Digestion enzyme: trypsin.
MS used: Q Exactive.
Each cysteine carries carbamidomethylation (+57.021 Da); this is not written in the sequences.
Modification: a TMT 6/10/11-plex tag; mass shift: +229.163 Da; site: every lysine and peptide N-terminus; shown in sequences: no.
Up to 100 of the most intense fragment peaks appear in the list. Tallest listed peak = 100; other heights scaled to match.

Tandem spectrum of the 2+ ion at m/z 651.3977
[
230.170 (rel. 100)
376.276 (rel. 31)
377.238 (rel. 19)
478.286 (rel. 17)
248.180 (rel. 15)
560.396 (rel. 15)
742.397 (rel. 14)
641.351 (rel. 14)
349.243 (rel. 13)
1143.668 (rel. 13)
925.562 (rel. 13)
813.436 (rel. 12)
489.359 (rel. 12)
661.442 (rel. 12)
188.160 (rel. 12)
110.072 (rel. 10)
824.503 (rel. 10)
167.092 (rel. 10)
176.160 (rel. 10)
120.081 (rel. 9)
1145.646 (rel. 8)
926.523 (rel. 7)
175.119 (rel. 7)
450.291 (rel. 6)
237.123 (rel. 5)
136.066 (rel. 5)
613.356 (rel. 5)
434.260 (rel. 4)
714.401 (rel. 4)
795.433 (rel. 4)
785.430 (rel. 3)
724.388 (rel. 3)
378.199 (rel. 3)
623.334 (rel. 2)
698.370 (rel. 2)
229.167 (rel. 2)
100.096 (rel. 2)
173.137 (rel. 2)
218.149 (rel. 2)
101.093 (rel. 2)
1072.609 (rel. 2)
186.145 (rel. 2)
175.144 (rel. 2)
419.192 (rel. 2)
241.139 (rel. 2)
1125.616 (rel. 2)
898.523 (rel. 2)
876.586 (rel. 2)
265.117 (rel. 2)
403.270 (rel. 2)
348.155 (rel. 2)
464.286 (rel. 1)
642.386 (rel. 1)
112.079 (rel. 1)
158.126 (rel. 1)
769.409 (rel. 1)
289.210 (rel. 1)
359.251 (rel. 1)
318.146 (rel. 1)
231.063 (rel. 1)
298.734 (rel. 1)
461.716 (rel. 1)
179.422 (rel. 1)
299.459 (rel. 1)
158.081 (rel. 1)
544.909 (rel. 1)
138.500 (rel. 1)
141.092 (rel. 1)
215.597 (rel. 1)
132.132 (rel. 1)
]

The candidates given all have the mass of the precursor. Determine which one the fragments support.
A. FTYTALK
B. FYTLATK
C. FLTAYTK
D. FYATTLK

Answer: A, FTYTALK.

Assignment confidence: 99%
Ions assigned: 120.081 -> imm(F), 230.170 -> tag ion, 237.123 -> internal TY-28, 265.117 -> internal TY, 349.243 -> a1, 359.251 -> y1-17, 376.276 -> y1, 377.238 -> b1, 450.291 -> a2, 478.286 -> b2, 489.359 -> y2, 560.396 -> y3, 613.356 -> a3, 623.334 -> b3-18, 641.351 -> b3, 642.386 -> p-18(2+), 661.442 -> y4, 714.401 -> a4, 724.388 -> b4-18, 742.397 -> b4, 795.433 -> b5-18, 813.436 -> b5, 824.503 -> y5, 898.523 -> a6, 925.562 -> y6, 926.523 -> b6